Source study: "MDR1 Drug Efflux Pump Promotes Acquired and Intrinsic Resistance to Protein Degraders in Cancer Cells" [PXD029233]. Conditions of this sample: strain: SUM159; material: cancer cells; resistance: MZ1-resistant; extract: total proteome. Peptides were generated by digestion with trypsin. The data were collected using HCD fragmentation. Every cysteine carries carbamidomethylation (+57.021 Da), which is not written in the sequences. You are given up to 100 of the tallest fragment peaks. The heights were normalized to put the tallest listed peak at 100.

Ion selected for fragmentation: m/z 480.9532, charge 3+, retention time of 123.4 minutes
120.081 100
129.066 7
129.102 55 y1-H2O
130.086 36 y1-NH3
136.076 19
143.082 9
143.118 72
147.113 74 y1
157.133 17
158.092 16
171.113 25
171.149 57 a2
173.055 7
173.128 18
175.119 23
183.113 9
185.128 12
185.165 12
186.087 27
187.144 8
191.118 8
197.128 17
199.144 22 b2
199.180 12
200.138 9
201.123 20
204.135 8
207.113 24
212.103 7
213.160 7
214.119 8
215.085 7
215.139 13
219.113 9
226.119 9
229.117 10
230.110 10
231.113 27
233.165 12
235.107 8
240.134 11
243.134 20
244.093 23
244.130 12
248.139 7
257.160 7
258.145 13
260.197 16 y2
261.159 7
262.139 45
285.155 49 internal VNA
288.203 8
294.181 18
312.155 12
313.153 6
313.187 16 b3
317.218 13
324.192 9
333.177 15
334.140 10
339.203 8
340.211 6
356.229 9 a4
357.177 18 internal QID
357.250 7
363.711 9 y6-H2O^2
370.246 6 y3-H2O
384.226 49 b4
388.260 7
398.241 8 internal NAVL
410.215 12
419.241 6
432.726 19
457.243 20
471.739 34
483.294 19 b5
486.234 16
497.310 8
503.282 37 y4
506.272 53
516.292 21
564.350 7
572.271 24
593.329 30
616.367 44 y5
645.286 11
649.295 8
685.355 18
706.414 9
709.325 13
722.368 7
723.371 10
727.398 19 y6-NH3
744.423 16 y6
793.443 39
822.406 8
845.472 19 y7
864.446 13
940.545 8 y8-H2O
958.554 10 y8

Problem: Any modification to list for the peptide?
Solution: Modifications to report: none.

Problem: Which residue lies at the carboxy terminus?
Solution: Lysine (K).

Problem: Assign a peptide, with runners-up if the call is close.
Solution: VVNAVLTQIDQIK
Estimated confidence: 0.99
Competing matches: none

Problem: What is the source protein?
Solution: Pachytene checkpoint protein 2 homolog (TRIP13, Q15645), residues 276 to 288.